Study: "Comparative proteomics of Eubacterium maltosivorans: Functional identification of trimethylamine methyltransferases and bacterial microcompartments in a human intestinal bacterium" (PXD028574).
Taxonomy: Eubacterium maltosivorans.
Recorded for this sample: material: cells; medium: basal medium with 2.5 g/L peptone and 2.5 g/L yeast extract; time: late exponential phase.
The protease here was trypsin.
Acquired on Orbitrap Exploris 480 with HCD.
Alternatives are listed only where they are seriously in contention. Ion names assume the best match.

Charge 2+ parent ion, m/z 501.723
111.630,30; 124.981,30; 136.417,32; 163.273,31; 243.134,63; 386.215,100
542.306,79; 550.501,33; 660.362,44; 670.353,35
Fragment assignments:
386.215  y3
542.306  y5
670.353  y6
Matches:
1. DCNQGVPNR (prob. 90%)
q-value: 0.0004